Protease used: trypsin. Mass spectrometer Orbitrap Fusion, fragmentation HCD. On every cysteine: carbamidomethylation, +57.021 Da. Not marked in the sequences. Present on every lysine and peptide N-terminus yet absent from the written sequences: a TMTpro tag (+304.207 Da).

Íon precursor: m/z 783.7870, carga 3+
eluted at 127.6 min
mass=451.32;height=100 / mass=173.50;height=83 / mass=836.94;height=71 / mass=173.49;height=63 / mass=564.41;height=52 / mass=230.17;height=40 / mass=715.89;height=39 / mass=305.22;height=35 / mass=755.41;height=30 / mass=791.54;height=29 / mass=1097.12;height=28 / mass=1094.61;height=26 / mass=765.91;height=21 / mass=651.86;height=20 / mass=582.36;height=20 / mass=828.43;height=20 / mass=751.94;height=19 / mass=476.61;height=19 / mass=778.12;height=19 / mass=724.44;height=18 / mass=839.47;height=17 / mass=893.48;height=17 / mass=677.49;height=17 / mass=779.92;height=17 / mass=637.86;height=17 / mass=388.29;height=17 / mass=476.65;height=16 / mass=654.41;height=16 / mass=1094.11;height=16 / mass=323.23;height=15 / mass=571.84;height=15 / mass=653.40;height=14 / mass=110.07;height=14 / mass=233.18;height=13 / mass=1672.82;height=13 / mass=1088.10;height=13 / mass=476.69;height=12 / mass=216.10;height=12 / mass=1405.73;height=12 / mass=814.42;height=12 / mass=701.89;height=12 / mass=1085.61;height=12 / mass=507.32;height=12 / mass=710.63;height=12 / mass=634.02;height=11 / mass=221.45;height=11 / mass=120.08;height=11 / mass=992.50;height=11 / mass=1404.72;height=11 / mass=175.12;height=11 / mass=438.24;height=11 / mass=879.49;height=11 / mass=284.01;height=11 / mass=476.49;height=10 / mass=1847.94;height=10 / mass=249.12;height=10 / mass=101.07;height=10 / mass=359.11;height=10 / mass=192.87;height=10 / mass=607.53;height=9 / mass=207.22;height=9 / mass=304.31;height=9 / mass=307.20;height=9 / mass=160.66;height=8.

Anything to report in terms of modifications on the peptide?
No modifications to list.

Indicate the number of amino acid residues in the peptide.
Length: 11 residues.

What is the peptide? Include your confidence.
1. KFEECQQNIIK | 0.99

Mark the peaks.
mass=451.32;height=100 y1 / mass=173.50;height=83 none / mass=836.94;height=71 b8(2+) / mass=173.49;height=63 none / mass=564.41;height=52 y2 / mass=230.17;height=40 none / mass=715.89;height=39 b6(2+) / mass=305.22;height=35 whole tag / mass=755.41;height=30 none / mass=791.54;height=29 y4 / mass=1097.12;height=28 none / mass=1094.61;height=26 none / mass=765.91;height=21 none / mass=651.86;height=20 b5(2+) / mass=582.36;height=20 none / mass=828.43;height=20 b8-NH3(2+) / mass=751.94;height=19 none / mass=476.61;height=19 none / mass=778.12;height=19 precursor-NH3(3+) / mass=724.44;height=18 none / mass=839.47;height=17 none / mass=893.48;height=17 b9(2+) / mass=677.49;height=17 y3 / mass=779.92;height=17 b7(2+) / mass=637.86;height=17 none / mass=388.29;height=17 none / mass=476.65;height=16 none / mass=654.41;height=16 none / mass=1094.11;height=16 none / mass=323.23;height=15 none / mass=571.84;height=15 b4(2+) / mass=653.40;height=14 none / mass=110.07;height=14 none / mass=233.18;height=13 none / mass=1672.82;height=13 none / mass=1088.10;height=13 none / mass=476.69;height=12 none / mass=216.10;height=12 none / mass=1405.73;height=12 none / mass=814.42;height=12 none / mass=701.89;height=12 none / mass=1085.61;height=12 none / mass=507.32;height=12 b3(2+) / mass=710.63;height=12 none / mass=634.02;height=11 none / mass=221.45;height=11 none / mass=120.08;height=11 immonium F / mass=992.50;height=11 none / mass=1404.72;height=11 none / mass=175.12;height=11 none / mass=438.24;height=11 none / mass=879.49;height=11 none / mass=284.01;height=11 none / mass=476.49;height=10 none / mass=1847.94;height=10 none / mass=249.12;height=10 none / mass=101.07;height=10 immonium Q / mass=359.11;height=10 none / mass=192.87;height=10 none / mass=607.53;height=9 none / mass=207.22;height=9 none / mass=304.31;height=9 none / mass=307.20;height=9 none / mass=160.66;height=8 none.